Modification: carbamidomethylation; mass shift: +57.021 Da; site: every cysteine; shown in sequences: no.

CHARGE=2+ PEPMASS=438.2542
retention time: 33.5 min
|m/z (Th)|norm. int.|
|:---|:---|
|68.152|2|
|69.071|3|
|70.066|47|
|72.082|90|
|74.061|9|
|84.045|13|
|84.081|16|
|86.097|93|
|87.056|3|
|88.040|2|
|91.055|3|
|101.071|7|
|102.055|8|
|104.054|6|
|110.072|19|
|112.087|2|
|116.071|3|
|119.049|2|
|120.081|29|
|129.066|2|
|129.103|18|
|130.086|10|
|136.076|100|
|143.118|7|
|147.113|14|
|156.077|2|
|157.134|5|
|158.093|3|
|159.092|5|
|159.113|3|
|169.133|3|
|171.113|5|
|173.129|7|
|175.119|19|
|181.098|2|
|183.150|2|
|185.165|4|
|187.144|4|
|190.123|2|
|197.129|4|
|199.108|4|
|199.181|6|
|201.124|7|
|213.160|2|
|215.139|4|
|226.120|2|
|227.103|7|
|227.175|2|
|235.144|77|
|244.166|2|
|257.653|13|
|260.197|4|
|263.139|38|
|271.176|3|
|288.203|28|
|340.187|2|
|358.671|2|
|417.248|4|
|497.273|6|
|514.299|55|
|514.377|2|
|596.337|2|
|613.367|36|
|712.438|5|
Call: YVVPEIR (99%)
Modifications: none
Formula: C41H66N10O11
Precursor mass error: +3.0 ppm
Intensity explained: 74%
Cleavages seen: 6 of 6
Ions assigned:
70.066: P immonium
72.082: V immonium
84.045: E-H2O immonium
86.097: L/I immonium
102.055: E immonium
112.087: R-NH3 immonium
136.076: Y immonium
158.093: y1-NH3+
169.133: int(VP-CO)
175.119: y1+
197.129: int(VP)
199.108: int(PE-CO)
227.103: int(PE)
235.144: a2+
257.653: y4++
263.139: b2+
271.176: y2-NH3+
288.203: y2+
340.187: int(PEI)
417.248: y3+
497.273: y4-NH3+
514.299: y4+
596.337: y5-NH3+
613.367: y5+
712.438: y6+

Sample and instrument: Digestion of the proteins employed trypsin. Frag. method: HCD.